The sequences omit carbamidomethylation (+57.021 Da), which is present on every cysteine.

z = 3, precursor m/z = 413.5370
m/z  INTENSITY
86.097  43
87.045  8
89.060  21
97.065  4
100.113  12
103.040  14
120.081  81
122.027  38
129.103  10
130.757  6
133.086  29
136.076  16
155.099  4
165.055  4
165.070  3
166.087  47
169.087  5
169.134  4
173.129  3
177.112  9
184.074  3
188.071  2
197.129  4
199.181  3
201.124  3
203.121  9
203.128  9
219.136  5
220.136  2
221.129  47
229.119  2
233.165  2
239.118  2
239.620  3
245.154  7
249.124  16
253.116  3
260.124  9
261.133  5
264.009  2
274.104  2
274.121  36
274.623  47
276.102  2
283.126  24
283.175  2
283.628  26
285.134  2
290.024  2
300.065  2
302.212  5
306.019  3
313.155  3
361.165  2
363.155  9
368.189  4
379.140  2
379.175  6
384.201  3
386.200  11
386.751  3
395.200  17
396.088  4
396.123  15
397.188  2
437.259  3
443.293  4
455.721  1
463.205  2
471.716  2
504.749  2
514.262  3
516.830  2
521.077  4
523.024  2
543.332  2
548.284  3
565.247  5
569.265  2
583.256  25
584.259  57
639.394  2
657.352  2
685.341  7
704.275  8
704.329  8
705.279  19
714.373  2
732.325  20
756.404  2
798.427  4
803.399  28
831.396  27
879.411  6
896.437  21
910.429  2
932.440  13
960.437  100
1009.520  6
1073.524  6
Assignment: M(ox)QHRYVELF
Confidence: 0.98
Alternative assignments: none in contention
PTMs: oxidation on M1 | Chemical formula: C56H83N15O15S | Precursor mass error: -1.8 ppm | Intensity explained: 38% | Measured neutral mass: 1237.589 Da | Order not fixed by the main ion series: M1-Q2, H3-R4
Fragment assignments: y1+ 166.087, b2+ 276.102, b4+ 569.265, b4++ 285.134, b5+ 732.325, b6+ 831.396, b7+ 960.437, b8+ 1073.524, b7-CH4SO+ 896.437, b7-H2O++ 471.716, b8-CH4SO+ 1009.520, a5+ 704.329, a6+ 803.399, a7+ 932.440, RYVE internal 548.284, immonium L/I 86.097, immonium F 120.081, immonium Y 136.076

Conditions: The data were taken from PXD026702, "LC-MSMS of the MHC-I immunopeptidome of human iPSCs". Derived from Homo sapiens. Digestion enzyme: none used. Instrument = Q Exactive HF.